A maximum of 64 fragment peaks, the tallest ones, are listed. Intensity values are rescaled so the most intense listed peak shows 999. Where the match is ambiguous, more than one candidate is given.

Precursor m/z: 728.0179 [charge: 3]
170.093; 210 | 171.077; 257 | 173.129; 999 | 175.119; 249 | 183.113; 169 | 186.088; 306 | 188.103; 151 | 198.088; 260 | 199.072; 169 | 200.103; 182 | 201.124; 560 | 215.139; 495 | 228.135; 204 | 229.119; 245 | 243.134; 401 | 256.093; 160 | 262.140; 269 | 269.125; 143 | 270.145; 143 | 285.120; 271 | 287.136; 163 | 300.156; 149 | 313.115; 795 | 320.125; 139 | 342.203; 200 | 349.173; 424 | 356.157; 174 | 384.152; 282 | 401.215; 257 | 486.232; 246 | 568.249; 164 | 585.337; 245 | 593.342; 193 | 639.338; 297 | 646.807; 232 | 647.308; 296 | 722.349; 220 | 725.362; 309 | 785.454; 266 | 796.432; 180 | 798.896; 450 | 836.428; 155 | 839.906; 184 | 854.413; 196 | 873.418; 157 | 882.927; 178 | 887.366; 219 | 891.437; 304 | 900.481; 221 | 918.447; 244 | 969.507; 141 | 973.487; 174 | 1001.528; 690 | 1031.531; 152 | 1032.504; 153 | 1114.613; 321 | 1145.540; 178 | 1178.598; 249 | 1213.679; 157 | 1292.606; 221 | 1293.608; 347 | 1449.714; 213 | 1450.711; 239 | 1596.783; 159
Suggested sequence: QSGGAGQFGDVFIRFEHSDK
Confidence: secure
Elemental formula: C96H140N28O31 | Calculated monoisotopic mass: 2181.0239 Da | Intensity explained: 42% | Cleavages seen: 10 of 19 | Protein match: Elongation factor G (fusA, D5REM4) | Protein positions: 496-515 | Protein's organism: Fusobacterium nucleatum | Order not shown by the fragments: Q1-A5, G6-Q7, G9-D10, R14-E16, D19-K20
Ion assignments: GGA internal = 186.09 | a2 = 188.10 | b2-H2O = 198.09 | b2-NH3 = 199.07 | b3-NH3 = 256.09 | y2 = 262.14 | b4-NH3 = 313.12 | FGD internal = 320.13 | y3 = 349.17 | b5-NH3 = 384.15 | y4 = 486.23 | b7-H2O = 568.25 | y10++ = 639.34 | p-NH3+++ = 722.35 | y12++ = 725.36 | y13++ = 798.90 | b16-H2O++ = 839.91 | y14-NH3++ = 854.41 | y15-NH3++ = 882.93 | b10-H2O = 887.37 | y15++ = 891.44 | y7 = 918.45 | y8 = 1031.53 | y9 = 1178.60 | y12 = 1449.71 | y12 isotope = 1450.71 | y13 = 1596.78

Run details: The sample under study is from Fusobacterium nucleatum subsp. nucleatum ATCC 23726. Sample conditions: strain: ATCC 23726; material: cells; genome: NZ_CP028109.1. The proteins were cleaved with trypsin. Fragmentation by HCD; spectra measured on Orbitrap Fusion.